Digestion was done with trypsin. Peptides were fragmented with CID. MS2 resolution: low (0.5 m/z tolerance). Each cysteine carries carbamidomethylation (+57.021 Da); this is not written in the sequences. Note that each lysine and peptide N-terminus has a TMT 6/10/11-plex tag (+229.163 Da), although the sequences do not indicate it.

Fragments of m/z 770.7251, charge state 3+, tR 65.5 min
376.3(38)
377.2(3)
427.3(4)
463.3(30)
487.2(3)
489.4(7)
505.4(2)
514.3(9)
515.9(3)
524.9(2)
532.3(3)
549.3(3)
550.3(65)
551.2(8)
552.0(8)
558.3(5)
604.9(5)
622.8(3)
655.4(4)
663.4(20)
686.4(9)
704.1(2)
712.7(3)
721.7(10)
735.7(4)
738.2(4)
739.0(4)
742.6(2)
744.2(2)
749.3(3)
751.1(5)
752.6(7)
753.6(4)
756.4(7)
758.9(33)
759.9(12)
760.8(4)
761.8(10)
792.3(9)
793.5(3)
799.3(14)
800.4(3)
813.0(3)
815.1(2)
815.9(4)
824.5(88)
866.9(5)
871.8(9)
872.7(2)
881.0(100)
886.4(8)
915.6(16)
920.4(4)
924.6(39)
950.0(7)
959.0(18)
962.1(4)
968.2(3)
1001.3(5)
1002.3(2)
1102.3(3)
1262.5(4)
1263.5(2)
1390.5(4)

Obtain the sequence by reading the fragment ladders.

The 3+ precursor ion, m/z 770.7251, has neutral mass 2309.153 Da.

Take water plus a proton (19.018) as the start and read the y series from the C-terminus:
y1 376.3: +357.3 = K(+229.16)
y2 463.3: +87.0 = S
y3 550.3: +87.0 = S
y4 663.4: +113.1 = L/I
y5 792.3: +128.9 = E
y6 920.4: +128.1 = Q
Interval from the last y ion to the full peptide (MH+): 1389.8 = a gap of unknown composition

The b ladder begins at 1.007 (a proton) and is read from the N-terminus:
b? 487.2: +486.2 = tentatively A + W, or C(+57.02) + P, or E + Q, or R + T, after taking off the terminal +229.16, order unknown
b? 558.3: +71.1 = A
b? 686.4: +128.1 = Q
b? 799.3: +112.9 = L/I
b? 886.4: +87.1 = S
b? 1262.5: +376.1 = a gap of unknown composition
b? 1390.5: +128.0 = Q

These singly charged ions give only part of the sequence: (486.2 Da)AQLS(376.1 Da)QQELSSK. L = Leu or Ile.

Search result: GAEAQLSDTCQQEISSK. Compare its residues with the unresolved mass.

[+229.1629]-GAE accounts for the 486.2 gap (calc. 486.264).
DTC[+57.0215] accounts for the 376.1 gap (calc. 376.105).
Calculated mass 2309.157 Da; observed 2309.153 Da.

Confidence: 99%
Assignments:
- y1, 376.3
- y1 13C, 377.2
- y2, 463.3
- b3, 487.2
- y3-H2O, 532.3
- y3, 550.3
- y3 13C, 551.2
- b4, 558.3
- y8 2+, 604.9
- y9 2+, 655.4
- y4, 663.4
- b5, 686.4
- y10 2+, 712.7
- y11 2+, 756.4
- y5, 792.3
- y5 13C, 793.5
- b6, 799.3
- b6 13C, 800.4
- y12 2+, 813.0
- b13 2+, 824.5
- b14-H2O 2+, 871.8
- b14 2+, 881.0
- b7, 886.4
- b15-H2O 2+, 915.6
- y6, 920.4
- b15 2+, 924.6
- b16-H2O 2+, 959.0
- b10, 1262.5
- b10 13C, 1263.5
- b11, 1390.5